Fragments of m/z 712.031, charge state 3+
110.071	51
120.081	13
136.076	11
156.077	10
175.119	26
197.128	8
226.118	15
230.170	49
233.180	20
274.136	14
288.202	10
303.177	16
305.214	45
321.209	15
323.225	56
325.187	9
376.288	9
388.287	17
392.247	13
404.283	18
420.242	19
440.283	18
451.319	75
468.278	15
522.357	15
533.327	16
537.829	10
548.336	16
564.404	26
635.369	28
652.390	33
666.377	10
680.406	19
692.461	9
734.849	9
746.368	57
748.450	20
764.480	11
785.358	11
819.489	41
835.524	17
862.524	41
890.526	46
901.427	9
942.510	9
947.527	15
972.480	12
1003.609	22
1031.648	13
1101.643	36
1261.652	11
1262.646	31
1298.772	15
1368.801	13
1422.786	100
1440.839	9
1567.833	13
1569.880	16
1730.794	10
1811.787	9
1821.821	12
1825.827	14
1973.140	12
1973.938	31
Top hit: [TMTpro]-YYDPAGGEDPLGAVHLR
Reliability: low
Annotation: 110.071 (Imm-H); 136.076 (Imm-Y); 175.119 (y1); 226.118 (int PAG); 288.202 (y2); 305.214 (whole tag); 440.283 (a1); 468.278 (b1); 652.390 (y6); 746.368 (b3); 748.450 (y7-NH3); 862.524 (y8)

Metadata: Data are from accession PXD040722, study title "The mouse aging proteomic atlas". Species: Mus musculus. Sample conditions: strain: C57BL/6J; genotype: wild type; mixed in run: ages 6, 15, 24 and 30 months. Digestion: trypsin. MS used: Orbitrap Fusion Lumos.